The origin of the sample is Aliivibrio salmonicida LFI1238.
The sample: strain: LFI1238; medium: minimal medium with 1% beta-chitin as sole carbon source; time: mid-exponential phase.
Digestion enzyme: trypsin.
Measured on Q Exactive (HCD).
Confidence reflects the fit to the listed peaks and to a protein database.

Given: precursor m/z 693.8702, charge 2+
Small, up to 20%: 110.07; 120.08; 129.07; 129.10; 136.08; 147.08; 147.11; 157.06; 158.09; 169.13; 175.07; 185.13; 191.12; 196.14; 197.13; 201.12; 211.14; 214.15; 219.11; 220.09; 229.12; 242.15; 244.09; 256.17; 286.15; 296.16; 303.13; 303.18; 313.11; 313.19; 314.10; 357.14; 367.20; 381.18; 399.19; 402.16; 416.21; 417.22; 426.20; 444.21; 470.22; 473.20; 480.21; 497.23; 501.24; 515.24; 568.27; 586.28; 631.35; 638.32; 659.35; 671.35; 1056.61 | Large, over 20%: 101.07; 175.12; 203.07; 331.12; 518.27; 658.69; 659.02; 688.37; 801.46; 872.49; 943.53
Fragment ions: 175.12: y1 +R, 303.18: y2 +Q, 417.22: y3 +N, 518.27: y4 +T, 631.35: y5 +I, 688.37: y6 +G, 801.46: y7 +I, 872.49: y8 +A, 943.53: y9 +A, 1056.61: y10 +I, 203.07: b2 +SD, 331.12: b3 +Q, 444.21: b4 +I, 515.24: b5 +A, 586.28: b6 +A, 158.09: y1-NH3, 286.15: y2-NH3, 501.24: y4-NH3, 671.35: y6-NH3, 313.11: b3-H2O, 314.10: b3-NH3, 426.20: b4-H2O, 497.23: b5-H2O, 568.27: b6-H2O, 175.07: a2, 303.13: a3, 416.21: a4, 185.13: internal IA, 214.15: internal QI-CO, 242.15: internal QI, 244.09: internal DQ, 256.17: internal IAA, 313.19: internal QIA, 101.07: imm(Q)
Possible identities:
1) SDQIAAIGITNQR: high
PTMs: none; Chemical formula: C57H99N19O21; Theoretical neutral mass: 1385.7263 Da; Error: -0.3 ppm; Share of listed intensity explained: 72%; Bond coverage: 11 of 12; Source protein: Glycerol kinase (glpK, B6ER09); Protein positions: 72-84; Order taken from the database: S1-D2